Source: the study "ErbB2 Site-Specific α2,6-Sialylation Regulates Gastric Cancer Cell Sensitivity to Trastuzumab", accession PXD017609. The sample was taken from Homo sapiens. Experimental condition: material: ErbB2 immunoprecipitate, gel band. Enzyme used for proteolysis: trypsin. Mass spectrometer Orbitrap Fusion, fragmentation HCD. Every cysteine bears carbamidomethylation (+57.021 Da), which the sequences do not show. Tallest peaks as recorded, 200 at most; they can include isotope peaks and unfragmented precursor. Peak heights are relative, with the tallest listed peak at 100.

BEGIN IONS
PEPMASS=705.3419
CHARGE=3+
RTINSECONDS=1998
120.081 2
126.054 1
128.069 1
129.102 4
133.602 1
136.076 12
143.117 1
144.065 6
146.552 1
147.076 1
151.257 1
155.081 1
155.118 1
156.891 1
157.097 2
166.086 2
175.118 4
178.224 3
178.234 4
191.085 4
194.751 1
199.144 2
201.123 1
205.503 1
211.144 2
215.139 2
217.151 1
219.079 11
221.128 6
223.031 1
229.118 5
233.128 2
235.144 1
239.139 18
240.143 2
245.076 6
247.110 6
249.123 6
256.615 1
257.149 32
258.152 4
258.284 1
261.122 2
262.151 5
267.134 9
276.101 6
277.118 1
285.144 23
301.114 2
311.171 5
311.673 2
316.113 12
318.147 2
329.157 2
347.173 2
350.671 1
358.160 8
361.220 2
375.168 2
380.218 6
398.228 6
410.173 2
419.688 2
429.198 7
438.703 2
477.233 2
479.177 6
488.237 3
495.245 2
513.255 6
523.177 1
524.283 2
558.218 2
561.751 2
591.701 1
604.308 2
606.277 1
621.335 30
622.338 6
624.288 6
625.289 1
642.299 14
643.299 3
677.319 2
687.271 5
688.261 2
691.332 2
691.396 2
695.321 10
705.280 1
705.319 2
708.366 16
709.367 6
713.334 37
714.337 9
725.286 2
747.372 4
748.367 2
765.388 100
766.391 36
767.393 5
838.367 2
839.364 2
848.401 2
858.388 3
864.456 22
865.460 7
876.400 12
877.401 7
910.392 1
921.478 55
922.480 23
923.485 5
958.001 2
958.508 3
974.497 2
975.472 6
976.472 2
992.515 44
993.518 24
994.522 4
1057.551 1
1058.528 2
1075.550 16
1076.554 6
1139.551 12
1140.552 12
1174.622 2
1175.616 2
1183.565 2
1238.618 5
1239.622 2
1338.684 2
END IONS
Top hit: [+42.0106]-EILDEAYVM[+15.9949]AGVGSPYVSR
Confidence in the match: likely
Fragment assignments: 129.10 int GV-CO; 136.08 Imm-Y; 144.07 a1; 157.10 int GV; 175.12 y1; 191.09 int M[+15.9949]A-CO; 201.12 int LD-CO; 219.08 int M[+15.9949]A; 229.12 int LD; 233.13 int PY-CO; 245.08 int DE; 247.11 int VM[+15.9949]; 257.15 a2; 258.15 a2 13C; 261.12 int PY; 262.15 y2; 267.13 b2-H2O; 276.10 int M[+15.9949]AG; 285.14 b2; 311.17 y5++; 311.67 y5++ 13C; 316.11 int DEA; 318.15 int VM[+15.9949]A; 358.16 int LDE; 361.22 y3; 375.17 int VM[+15.9949]AG; 380.22 b3-H2O; 398.23 b3; 410.17 int YVM[+15.9949]; 429.20 int LDEA; 479.18 int DEAY; 495.25 b4-H2O; 513.26 b4; 524.28 y4; 604.31 y5-NH3; 621.34 y5; 622.34 y5 13C; 624.29 b5-H2O; 625.29 b5-H2O 13C; 642.30 b5; 643.30 b5 13C; 695.32 b6-H2O; 708.37 y6; 709.37 y6 13C; 713.33 b6; 714.34 b6 13C; 747.37 y7-H2O; 748.37 y7-NH3; 765.39 y7; 766.39 y7 13C; 767.39 y7 13C2; 848.40 a7; 858.39 b7-H2O; 864.46 y8; 865.46 y8 13C; 876.40 b7; 877.40 b7 13C; 921.48 y9; 922.48 y9 13C; 923.49 y9 13C2; 974.50 y10-H2O; 975.47 b8; 976.47 b8 13C; 992.52 y10; 993.52 y10 13C; 994.52 y10 13C2; 1075.55 y11-CH4SO; 1076.55 y11-CH4SO 13C; 1139.55 y11; 1140.55 y11 13C; 1174.62 y12-CH4SO; 1175.62 y12-CH4SO 13C; 1238.62 y12; 1239.62 y12 13C